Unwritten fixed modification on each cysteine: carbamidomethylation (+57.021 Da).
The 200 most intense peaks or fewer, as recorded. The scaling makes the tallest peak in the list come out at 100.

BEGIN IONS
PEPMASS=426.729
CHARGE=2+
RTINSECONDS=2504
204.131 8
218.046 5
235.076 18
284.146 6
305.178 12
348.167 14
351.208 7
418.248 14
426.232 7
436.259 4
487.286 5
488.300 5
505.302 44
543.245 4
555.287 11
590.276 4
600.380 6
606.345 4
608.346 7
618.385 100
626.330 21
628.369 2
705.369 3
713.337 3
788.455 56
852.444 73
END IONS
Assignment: SM(+15.99)LSLTGK
Estimated probability: 99%
Modifications: oxidation on M2
Monoisotopic mass: 851.4423 Da
Matched intensity: 47%
Bonds covered: 4 of 7
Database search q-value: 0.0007
Residues the ladder does not order: S1-M2, S4-L5, G7-K8
Peaks accounted for: 204.131 y2; 305.178 y3; 505.302 y5; 618.385 y6; 235.076 b2; 348.167 b3; 487.286 y5-H2O; 600.380 y6-H2O

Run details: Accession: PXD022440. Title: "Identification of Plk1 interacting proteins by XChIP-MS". Taxonomy: Xenopus laevis. Experimental condition: material: chromatin immunoprecipitate from sperm nuclei replicated in egg extract; extract: formaldehyde cross-linked chromatin immunoprecipitation, in-gel tryptic digest. The protease used was trypsin. These spectra were measured on TripleTOF 4600.